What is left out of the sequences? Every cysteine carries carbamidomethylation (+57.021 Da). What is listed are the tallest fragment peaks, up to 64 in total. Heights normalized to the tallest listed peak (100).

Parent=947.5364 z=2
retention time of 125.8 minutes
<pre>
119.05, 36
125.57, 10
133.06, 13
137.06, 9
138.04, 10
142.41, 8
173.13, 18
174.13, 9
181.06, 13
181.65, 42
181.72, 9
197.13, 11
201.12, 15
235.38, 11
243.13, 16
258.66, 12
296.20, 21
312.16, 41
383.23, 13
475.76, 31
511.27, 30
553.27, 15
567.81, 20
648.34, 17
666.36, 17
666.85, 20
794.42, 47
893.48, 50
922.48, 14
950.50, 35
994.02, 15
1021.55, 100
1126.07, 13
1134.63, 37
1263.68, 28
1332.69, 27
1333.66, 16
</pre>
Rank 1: SALGHSIGAVGALESVLTVL
Reliability: 90%
Formula: C84H144N22O27; Error: +0.6 ppm; Bonds covered: 8 of 19; Source protein: 3-oxoacyl-[acyl-carrier-protein] synthase 1 (kasA, P9WQD9); Protein positions: 341-360; Observed mass: 1893.058 Da; Cleavage: one end was not made by the enzyme
Annotated peaks: 173.13 = SI-CO internal, 201.12 = SI internal, 243.13 = LE internal, 475.76 = b11^2, 511.27 = b12^2, 553.27 = b6, 567.81 = b13^2, 648.34 = b7-H2O, 666.36 = b7, 666.85 = b15-H2O^2, 794.42 = b9, 893.48 = b10, 950.50 = b11, 1021.55 = b12, 1134.63 = b13, 1263.68 = b14, 1332.69 = b15-H2O

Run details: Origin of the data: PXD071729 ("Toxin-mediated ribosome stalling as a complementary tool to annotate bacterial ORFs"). The origin of the sample is Mycobacterium tuberculosis H37Rv. Cleavage enzyme: trypsin. Acquired on Orbitrap Eclipse.